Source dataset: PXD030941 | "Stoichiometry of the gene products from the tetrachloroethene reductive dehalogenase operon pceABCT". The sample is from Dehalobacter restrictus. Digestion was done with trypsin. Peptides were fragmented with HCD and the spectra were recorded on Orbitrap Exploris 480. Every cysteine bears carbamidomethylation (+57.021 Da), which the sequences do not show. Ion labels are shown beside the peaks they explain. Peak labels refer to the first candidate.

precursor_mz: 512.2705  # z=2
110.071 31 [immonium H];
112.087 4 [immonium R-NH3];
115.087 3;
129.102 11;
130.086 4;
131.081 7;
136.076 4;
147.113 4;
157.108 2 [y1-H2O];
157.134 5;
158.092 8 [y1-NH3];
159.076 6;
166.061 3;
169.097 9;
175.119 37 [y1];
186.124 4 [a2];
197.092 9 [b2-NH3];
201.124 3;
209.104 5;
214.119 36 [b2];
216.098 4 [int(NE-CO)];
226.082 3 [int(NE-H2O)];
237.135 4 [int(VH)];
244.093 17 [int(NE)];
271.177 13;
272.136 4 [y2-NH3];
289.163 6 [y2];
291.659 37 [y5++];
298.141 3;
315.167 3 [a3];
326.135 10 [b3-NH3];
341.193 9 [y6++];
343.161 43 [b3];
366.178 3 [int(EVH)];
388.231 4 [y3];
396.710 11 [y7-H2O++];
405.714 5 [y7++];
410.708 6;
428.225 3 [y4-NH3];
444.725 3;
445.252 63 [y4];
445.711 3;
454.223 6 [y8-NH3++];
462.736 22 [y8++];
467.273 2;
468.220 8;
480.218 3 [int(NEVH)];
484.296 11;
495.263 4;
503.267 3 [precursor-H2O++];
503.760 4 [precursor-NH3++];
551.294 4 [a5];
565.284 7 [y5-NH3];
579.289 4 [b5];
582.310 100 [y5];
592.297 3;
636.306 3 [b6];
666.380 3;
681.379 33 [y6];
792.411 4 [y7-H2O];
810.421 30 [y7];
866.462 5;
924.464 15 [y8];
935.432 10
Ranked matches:
1. VNEVHGVNR 99%
Modifications: none
Molecular formula: C42H70N16O14
Monoisotopic mass: 1022.5257 Da
Precursor mass error: +0.7 ppm
Explained intensity: 81%
Backbone bonds with an ion: 8 of 8
From protein: GMP synthase [glutamine-hydrolyzing] (guaA, A0A857DLK2)
Residues: 486-494
Termini: one end was not made by the enzyme
Order not fixed by the main ion series: none